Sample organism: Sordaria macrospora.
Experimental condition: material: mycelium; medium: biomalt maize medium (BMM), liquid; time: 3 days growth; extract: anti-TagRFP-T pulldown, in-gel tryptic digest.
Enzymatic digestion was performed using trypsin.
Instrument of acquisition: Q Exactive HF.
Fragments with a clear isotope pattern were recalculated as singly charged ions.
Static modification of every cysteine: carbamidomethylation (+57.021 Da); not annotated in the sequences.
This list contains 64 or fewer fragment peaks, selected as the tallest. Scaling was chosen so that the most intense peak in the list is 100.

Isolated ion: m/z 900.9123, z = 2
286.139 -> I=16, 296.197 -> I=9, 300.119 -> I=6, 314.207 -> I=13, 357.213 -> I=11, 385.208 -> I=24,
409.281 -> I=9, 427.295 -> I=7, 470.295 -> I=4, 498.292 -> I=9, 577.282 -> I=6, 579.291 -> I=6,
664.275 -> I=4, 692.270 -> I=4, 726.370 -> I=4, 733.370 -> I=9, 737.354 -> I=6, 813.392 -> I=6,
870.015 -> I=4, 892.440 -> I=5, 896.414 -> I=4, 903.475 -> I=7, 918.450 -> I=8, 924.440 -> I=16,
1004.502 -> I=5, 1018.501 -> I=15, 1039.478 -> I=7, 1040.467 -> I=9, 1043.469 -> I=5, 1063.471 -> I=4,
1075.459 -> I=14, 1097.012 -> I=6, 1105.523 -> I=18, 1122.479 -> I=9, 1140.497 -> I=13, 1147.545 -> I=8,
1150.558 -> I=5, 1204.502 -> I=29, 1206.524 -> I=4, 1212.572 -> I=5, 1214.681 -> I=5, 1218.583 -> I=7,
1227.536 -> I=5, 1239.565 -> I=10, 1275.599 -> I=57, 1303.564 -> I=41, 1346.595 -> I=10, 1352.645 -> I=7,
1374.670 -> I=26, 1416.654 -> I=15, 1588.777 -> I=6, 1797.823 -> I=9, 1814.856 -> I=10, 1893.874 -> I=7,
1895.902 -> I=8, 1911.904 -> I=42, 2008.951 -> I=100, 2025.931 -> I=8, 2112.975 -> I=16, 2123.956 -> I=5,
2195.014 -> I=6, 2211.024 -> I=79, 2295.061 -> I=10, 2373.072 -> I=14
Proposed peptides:
- M(+15.99)QEALTLFDSICNSR	possible, 60%
- other	possible, 40%
Neutral mass: 1799.810 Da
Assigned peaks: {"1212.572": "y_10"}